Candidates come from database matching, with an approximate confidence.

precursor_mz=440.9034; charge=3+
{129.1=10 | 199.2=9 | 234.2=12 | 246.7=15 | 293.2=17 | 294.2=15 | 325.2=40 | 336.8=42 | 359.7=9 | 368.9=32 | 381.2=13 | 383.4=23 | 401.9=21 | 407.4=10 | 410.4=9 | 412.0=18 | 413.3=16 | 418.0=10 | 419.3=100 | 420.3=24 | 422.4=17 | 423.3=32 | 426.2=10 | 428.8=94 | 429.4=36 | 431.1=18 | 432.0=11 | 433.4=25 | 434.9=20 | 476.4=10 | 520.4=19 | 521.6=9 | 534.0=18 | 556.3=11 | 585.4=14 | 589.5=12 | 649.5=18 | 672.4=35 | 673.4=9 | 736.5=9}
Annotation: 234.2 (y2); 381.2 (y3); 585.4 (y5); 293.2 (y5 2+); 672.4 (y6); 336.8 (y6 2+); 407.4 (b4); 520.4 (b5); 649.5 (b6); 325.2 (b6 2+); 736.5 (b7); 368.9 (b7 2+); 359.7 (b7-H2O 2+); 433.4 (b8-H2O 2+); 673.4 (y6 isotope)
Ranking:
* VHLGLESFGFSK 0.99
PTMs: none; Chemical formula: C62H93N15O17; Mass error: +0.7 ppm; Share of listed intensity explained: 35%; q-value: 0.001; Measured neutral mass: 1319.688 Da; Stretches of unproven order: V1-G4, F8-G9, S11-K12

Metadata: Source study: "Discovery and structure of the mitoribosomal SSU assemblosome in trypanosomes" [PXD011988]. This one is from Trypanosoma brucei brucei TREU927. Protease: trypsin. Instrument for these spectra: LTQ Orbitrap Elite. Fragment tolerance: 0.5 m/z.